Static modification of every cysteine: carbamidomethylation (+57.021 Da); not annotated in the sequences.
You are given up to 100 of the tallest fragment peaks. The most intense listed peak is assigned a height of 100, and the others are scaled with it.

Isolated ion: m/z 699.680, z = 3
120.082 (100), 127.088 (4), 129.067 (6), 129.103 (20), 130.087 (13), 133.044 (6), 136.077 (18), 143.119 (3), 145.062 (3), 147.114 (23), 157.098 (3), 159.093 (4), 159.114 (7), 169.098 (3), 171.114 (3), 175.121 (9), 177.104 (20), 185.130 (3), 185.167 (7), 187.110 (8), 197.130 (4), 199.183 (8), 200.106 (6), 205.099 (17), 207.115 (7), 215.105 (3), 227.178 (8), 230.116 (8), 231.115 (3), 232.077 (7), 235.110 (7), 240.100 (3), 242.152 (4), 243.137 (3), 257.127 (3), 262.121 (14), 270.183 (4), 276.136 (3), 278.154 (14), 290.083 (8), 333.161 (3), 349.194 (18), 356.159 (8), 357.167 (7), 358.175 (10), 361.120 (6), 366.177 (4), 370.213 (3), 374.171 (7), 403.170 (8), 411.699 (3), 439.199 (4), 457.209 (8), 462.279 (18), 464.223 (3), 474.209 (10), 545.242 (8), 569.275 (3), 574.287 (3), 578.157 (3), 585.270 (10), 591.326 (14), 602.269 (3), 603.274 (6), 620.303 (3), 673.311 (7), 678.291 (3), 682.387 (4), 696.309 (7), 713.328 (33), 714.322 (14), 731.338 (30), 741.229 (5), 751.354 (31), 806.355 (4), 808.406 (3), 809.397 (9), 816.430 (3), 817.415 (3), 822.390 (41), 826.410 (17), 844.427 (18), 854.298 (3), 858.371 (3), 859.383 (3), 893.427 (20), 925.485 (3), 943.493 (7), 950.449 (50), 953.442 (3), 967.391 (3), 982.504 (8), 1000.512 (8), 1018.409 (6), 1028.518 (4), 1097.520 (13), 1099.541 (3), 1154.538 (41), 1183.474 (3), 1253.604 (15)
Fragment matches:
147.114	y1 +K
278.154	y2 +M
349.194	y3 +A
462.279	y4 +L
591.326	y5 +E
751.354	y6 +C
822.390	y7 +A
411.699	y7^2
893.427	y8 +A
950.449	y9 +G
1097.520	y10 +F
1154.538	y11 +G
1253.604	y12 +V
145.062	b2 +SG
374.171	b5 +TGA
603.274	b7 +TQ
731.338	b8 +Q
844.427	b9 +I
943.493	b10 +V
1000.512	b11 +G
129.103	y1-H2O
130.087	y1-NH3
574.287	y5-NH3
356.159	b5-H2O
457.209	b6-H2O
585.270	b7-H2O
713.328	b8-H2O
826.410	b9-H2O
925.485	b10-H2O
982.504	b11-H2O
816.430	a9
129.067	int. GA
157.098	int. VG
177.104	int. GF-CO
185.130	int. LA
200.106	int. GAA
205.099	int. GF
230.116	int. TQ
232.077	int. AC
242.152	int. QI
243.137	int. EL
257.127	int. QQ
262.121	int. GFG
270.183	int. IVG
276.136	int. FGA
290.083	int. CE
333.161	int. GFGA
358.175	int. TQQ
361.120	int. ACE
370.213	int. QQI
403.170	int. CEL
474.209	int. ACEL
120.082	immonium F
133.044	immonium C(cam)
Putative peptide: SGTGATQQIVGFGAACELAMK (confidence 99%)
PTMs: only the fixed ones
Theoretical neutral mass: 2096.0031 Da
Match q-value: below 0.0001

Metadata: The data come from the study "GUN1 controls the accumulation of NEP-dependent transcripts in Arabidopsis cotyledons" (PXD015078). Organism(s): Arabidopsis thaliana. Experimental condition: strain: Col-0; genotype: wild type; material: seedlings (cotyledons); treatment: lincomycin; time: 6 days after sowing; extract: soluble protein fraction. Proteins were subjected to digestion with trypsin. The experiment used Q Exactive as its mass spectrometer.